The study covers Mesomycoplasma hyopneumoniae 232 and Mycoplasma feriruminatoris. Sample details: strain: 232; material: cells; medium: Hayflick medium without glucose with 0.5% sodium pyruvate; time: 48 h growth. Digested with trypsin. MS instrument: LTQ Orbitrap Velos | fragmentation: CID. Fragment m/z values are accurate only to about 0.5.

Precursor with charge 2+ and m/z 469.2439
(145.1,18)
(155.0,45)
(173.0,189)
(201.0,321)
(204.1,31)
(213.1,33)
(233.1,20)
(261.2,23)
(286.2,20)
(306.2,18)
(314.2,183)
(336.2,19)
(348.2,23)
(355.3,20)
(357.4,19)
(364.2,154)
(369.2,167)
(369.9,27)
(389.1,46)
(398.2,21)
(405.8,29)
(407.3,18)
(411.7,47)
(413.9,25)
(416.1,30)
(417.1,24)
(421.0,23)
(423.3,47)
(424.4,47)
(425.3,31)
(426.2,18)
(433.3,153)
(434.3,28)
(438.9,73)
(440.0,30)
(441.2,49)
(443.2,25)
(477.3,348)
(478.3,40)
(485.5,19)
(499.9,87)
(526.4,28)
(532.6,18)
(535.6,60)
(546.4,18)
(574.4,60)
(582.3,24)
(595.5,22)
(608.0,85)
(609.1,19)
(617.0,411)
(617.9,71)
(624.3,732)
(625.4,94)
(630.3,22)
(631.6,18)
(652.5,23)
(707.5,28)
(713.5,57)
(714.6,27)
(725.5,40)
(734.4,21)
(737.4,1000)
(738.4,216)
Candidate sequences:
1. AELFIC(+57.02)GK: 99%
Monoisotopic mass: 936.4739 Da | Matched intensity: 63% | Cleavages seen: 5 of 7 | Protein: Lysine--tRNA ligase (lysS, Q4A8F8) | Residues: 399-406 | Residues the ladder does not order: A1-E2, G7-K8
Labelled peaks: 173.0 is a2, 201.0 is b2, 204.1 is y2, 314.2 is b3, 364.2 is y3, 369.2 is y6^2, 443.2 is b4-H2O, 477.3 is y4, 478.3 is y4 M+1, 574.4 is b5, 624.3 is y5, 625.4 is y5 M+1, 734.4 is b6, 737.4 is y6, 738.4 is y6 M+1